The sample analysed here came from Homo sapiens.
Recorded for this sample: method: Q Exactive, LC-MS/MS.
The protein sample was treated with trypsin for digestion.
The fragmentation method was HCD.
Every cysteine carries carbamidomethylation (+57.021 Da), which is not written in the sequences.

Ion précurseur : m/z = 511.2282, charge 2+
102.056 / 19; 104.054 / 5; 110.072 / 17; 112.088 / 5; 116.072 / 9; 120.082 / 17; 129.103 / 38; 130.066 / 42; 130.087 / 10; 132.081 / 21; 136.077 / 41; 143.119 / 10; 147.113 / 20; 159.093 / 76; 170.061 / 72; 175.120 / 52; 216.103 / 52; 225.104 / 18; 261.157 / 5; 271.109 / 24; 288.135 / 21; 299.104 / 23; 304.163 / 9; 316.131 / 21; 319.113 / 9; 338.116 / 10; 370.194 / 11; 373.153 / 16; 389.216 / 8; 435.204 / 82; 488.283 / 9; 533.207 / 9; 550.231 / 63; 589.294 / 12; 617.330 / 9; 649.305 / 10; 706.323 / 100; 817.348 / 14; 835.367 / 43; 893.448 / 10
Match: WEGVN(deam)MER - 99%
Calculated monoisotopic mass: 1020.4335 Da
Precursor mass error: +8.2 ppm
Protein match: Electron transfer flavoprotein-ubiquinone oxidoreductase, mitochondrial (ETFDH, Q16134)
Position in protein: 57-64
Stretches of unproven order: none
Ions assigned:
ion	m/z
imm(E)	102.056
imm(M)	104.054
imm(R-NH3)	112.088
imm(W)	159.093
y1	175.120
a2	288.135
y2	304.163
b2	316.131
b3	373.153
y3	435.204
y4-NH3	533.207
y4	550.231
y5	649.305
y6	706.323
y7-H2O	817.348
y7	835.367